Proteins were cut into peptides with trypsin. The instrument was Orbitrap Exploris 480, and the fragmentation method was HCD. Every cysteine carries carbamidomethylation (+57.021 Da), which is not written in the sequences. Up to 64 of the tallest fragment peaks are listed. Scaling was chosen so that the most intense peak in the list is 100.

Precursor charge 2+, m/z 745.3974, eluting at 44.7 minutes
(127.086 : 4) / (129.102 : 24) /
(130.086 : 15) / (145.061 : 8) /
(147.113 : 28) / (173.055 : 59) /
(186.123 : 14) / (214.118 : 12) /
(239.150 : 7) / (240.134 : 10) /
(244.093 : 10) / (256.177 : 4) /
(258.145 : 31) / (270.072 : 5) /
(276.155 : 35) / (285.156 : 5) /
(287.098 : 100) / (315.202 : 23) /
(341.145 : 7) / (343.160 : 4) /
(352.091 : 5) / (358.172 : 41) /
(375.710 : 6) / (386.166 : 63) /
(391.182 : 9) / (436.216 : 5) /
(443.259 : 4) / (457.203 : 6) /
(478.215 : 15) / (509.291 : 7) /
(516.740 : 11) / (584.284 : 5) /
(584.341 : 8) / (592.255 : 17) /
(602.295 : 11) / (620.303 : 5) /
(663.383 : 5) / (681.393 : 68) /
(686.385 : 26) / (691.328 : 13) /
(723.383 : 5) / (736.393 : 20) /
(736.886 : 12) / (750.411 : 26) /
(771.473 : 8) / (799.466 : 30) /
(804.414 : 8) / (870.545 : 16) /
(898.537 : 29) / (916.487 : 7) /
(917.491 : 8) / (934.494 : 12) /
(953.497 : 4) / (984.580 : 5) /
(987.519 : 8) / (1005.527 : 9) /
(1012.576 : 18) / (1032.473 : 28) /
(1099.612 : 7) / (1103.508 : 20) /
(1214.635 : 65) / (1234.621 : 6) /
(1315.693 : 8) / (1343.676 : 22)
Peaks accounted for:
147.11: y1 +K
276.16: y2 +E
391.18: y3 +D
478.22: y4 +S
592.26: y5 +N
691.33: y6 +V
804.41: y7 +I
1234.62: y11
256.18: b2 +VR
686.39: b6
799.47: b7 +I
898.54: b8 +V
1012.58: b9 +N
1099.61: b10 +S
1214.64: b11 +D
1343.68: b12 +E
129.10: y1-H2O
130.09: y1-NH3
258.15: y2-H2O
239.15: b2-NH3
771.47: a7
870.55: a8
984.58: a9
1315.69: a12
736.39: parent-H2O 2+
736.89: parent-NH3 2+
Candidates:
* VRTVTEIVNSDEK - very high, 99%
Formula: C62H108N18O24
Calculated monoisotopic mass: 1488.7784 Da
Bonds covered: 8 of 12
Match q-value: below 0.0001
Precursor neutral mass: 1488.780 Da
Residues whose order the peaks leave open: V1-R2, T3-E6